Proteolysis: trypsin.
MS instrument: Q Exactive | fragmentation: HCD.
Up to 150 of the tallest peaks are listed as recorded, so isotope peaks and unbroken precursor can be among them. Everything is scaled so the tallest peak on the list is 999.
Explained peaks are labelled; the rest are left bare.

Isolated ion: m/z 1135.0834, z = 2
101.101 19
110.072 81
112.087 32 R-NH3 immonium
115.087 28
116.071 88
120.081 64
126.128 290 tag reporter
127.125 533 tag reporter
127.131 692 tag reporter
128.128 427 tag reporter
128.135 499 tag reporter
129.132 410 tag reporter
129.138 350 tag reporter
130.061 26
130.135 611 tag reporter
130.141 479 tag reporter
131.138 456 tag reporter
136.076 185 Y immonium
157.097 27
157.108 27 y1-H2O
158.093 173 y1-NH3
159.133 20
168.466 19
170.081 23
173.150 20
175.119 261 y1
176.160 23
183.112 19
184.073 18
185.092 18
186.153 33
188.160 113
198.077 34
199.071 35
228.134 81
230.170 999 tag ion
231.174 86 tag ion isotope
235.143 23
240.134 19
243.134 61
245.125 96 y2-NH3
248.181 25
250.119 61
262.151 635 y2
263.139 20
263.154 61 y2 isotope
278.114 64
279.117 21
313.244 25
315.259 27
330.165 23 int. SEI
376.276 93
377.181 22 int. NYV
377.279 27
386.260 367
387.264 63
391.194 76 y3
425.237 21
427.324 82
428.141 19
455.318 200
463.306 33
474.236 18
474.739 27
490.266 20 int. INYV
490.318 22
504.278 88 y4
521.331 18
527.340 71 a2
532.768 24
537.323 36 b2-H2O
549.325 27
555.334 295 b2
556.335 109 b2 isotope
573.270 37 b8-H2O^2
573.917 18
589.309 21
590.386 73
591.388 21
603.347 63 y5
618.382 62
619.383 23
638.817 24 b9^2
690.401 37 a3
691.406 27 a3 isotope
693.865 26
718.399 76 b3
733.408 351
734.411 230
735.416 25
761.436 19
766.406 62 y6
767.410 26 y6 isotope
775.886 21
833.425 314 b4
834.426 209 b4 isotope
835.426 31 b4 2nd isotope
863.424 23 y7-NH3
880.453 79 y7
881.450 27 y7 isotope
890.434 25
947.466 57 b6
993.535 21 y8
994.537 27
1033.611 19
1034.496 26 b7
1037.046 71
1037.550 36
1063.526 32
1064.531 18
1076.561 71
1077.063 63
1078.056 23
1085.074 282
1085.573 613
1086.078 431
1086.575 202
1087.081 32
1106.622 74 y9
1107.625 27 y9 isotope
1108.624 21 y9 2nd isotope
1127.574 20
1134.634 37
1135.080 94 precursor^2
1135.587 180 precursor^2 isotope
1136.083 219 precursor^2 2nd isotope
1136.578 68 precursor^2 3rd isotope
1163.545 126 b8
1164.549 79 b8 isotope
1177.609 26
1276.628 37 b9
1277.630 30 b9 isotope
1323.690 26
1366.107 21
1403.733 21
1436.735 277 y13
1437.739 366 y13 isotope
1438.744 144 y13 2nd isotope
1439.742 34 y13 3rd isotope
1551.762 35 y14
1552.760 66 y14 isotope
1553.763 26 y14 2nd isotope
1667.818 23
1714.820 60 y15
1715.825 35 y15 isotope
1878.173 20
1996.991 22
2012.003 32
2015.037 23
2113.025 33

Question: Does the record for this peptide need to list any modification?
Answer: Yes; a TMT 6/10/11-plex tag on the N-terminus and succinylation on K2.

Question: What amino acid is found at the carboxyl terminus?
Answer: R = arginine.

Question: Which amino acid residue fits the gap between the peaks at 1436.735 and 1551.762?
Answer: Observed 115.027, residue mass 115.027, matched to aspartate (D).

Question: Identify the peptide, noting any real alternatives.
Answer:
1. (tmt)-PK(succ)YDGGSEIINYVLESR | fairly high

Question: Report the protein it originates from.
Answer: Titin (Ttn, A2ASS6), residues 18529 to 18545.